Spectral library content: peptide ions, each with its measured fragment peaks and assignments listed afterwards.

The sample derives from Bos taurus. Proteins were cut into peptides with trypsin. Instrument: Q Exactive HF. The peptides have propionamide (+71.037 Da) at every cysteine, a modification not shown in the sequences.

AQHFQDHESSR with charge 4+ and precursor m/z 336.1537
100.02 36
102.06 23 imm(E)
105.98 10
110.07 91 imm(H)
112.09 10 imm(R-NH3)
120.08 41 imm(F)
129.10 87
131.99 54
158.09 10 y1-NH3
165.10 9
175.12 44 y1
178.00 8
212.14 8
215.03 10
220.12 11
221.10 48
226.15 8
233.04 33
248.12 12
249.10 70
261.04 10
262.15 13 y2
285.11 8
294.12 7
300.14 10
304.16 18
308.15 36 y5^2
309.15 37
319.15 12
324.82 25
329.81 26
349.18 64 y3
364.68 9
365.66 19 y6^2
373.20 42
374.17 16
374.66 20
381.50 24 y9^3
388.66 13
391.20 61
392.19 10
396.17 9
412.18 24
412.51 32
418.19 53
418.52 99
420.68 23 y7-H2O^2
421.18 29 y7-NH3^2
429.69 7 y7^2
436.71 7
460.21 9 y4-H2O
478.23 65 y4
485.71 13
486.20 8
494.22 12 y8-H2O^2
502.22 25
503.22 58 y8^2
520.24 19
528.22 10 internal-HFQD
615.28 18 y5
617.29 100
638.27 10
639.26 13
730.31 15 y6
Certainty: confident, 99%